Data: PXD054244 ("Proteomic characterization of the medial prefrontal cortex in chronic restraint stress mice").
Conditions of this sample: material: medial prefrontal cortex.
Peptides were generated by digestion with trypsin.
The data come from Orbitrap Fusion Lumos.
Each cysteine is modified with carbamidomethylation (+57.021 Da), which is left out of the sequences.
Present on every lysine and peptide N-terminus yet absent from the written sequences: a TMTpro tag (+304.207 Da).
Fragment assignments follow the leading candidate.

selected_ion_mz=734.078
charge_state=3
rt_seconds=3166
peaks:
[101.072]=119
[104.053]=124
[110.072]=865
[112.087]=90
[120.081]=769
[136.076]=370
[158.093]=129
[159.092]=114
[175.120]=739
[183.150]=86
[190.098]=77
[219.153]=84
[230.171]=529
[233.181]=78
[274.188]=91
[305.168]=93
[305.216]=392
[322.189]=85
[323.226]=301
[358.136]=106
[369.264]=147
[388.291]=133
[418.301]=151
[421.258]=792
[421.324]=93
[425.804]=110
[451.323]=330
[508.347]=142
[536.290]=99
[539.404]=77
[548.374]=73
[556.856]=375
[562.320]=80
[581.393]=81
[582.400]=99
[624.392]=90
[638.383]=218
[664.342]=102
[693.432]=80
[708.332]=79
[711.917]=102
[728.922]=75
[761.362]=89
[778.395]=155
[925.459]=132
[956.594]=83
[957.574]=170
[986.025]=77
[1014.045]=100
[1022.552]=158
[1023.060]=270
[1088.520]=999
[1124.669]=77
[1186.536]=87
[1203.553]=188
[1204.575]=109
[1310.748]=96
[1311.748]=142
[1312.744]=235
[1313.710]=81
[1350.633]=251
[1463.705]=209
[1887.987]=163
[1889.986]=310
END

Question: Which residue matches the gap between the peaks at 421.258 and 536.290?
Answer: The step is 115.032; aspartate (D) has residue mass 115.027 and matches it.

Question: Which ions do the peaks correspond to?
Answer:
1088.52 y(8)
421.26 y(3)
120.08 Imm-F
175.12 y(1)
305.22 intact tag
556.86 b(4)(2+)
136.08 Imm-Y
1350.63 y(10)
638.38 b(5)(2+)
1463.71 y(11)
1203.55 y(9)
778.40 y(6)
369.26 b(1)(2+)
925.46 y(7)
158.09 y(1)-NH3
101.07 Imm-Q
425.80 b(2)(2+)
358.14 int(NQD)
664.34 y(5)
711.92 b(6)(2+)
536.29 y(4)
305.17 y(2)-NH3
112.09 Imm-R-NH3
761.36 y(6)-NH3
1186.54 y(9)-NH3
322.19 y(2)

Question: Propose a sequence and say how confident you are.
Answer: KLFDYFNQDVFR, 99%

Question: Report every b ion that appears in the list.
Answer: b1, b2, b4, b5 and b6.

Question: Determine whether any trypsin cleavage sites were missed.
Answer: It contains 1, located after K1.

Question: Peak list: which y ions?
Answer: y1, y2, y3, y4, y5, y6, y7, y8, y9, y10 and y11.